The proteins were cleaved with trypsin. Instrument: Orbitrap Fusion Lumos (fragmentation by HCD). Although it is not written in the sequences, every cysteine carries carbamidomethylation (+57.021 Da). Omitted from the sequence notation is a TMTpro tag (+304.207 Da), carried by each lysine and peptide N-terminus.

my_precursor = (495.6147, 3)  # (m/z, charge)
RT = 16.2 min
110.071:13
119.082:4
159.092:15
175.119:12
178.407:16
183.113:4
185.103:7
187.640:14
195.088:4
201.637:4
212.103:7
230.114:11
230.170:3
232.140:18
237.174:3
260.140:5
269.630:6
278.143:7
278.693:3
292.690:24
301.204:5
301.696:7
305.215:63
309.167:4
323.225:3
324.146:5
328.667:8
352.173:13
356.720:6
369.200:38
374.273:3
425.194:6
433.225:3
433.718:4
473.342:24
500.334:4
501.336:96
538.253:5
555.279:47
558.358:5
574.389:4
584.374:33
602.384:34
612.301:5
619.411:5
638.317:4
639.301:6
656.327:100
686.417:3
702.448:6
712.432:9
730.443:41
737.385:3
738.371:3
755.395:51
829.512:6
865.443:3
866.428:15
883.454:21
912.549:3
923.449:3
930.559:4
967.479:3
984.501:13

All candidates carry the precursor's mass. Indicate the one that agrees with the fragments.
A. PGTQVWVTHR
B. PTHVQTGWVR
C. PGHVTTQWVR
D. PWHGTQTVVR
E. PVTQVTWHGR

E, sequence PVTQVTWHGR. A count of matched b and y ions gives 1 for A, 1 for B, 1 for C, 1 for D and 16 for E.

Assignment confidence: almost certain, 99%
Fragment annotation: y_1 +R (175.119), y_2 +G (232.140), y_3 +H (369.200), y_3(2+) (185.103), y_4 +W (555.279), y_4(2+) (278.143), y_5 +T (656.327), y_5(2+) (328.667), y_6 +V (755.395), y_7 +Q (883.454), y_8 +T (984.501), b_2 +PV (501.336), b_3 +T (602.384), b_4 +Q (730.443), b_5 +V (829.512), b_6 +T (930.559), y_3-NH3 (352.173), y_4-NH3 (538.253), y_4-NH3(2+) (269.630), y_5-H2O (638.317), y_5-NH3 (639.301), y_6-H2O (737.385), y_6-NH3 (738.371), y_7-H2O (865.443), y_7-NH3 (866.428), y_7-H2O(2+) (433.225), y_7-NH3(2+) (433.718), y_8-NH3 (967.479), b_3-H2O (584.374), b_4-H2O (712.432), b_6-H2O (912.549), a_1 (374.273), a_2 (473.342), a_3 (574.389), a_4 (702.448), int HG (195.088), int TQ-H2O (212.103), int TQ (230.114), int WH (324.146), int TWH (425.194), H immonium (110.071), W immonium (159.092), whole tag (305.215)